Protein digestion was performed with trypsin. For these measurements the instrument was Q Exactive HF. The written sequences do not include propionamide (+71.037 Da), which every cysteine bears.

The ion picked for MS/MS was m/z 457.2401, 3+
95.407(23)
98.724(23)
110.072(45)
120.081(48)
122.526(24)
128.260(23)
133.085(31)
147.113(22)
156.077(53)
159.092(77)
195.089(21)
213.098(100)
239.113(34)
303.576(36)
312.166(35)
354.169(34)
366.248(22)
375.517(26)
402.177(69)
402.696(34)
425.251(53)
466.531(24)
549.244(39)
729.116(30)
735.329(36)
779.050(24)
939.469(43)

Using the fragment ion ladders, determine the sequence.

The neutral mass of the precursor (m/z 457.2401, 3+) is 1368.698 Da.

y ladder (C-terminus first), start = water + proton (19.018):
y1 156.077: +137.059 = H
y2 213.098: +57.021 = G
y3 312.166: +99.068 = V
y4 425.251: +113.085 = L/I
What is left from the last y ion to MH+: 944.45 = a gap, left open

Beginning at a proton (1.007), read the b ions from the N-terminus:
b2 239.113: +238.106 = a gap consistent with H + T
b3 402.177: +163.064 = Y
b4 549.244: +147.067 = F
b5 735.329: +186.085 = W

Joining the ladders at b 735.329 and y 425.251: 210.13 = a gap consistent with L/I + P

So far the sequence reads <238.106>YFW<210.13>LVGH, with masses in place of the unread parts. L stands for leucine or isoleucine, which have the same mass.

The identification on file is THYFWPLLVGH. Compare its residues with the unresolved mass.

TH accounts for the 238.106 gap (calc. 238.107).
PL accounts for the 210.13 gap (calc. 210.137).
Whole peptide: calculated 1368.698 Da, measured 1368.698.

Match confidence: almost certain, 99%
Ions assigned: y2 = 213.098 | W immonium = 159.092 | b3 = 402.177 | y1 = 156.077 | y4 = 425.251 | F immonium = 120.081 | H immonium = 110.072 | b4 = 549.244 | b5 = 735.329 | y3 = 312.166 | b2 = 239.113 | y2-H2O = 195.089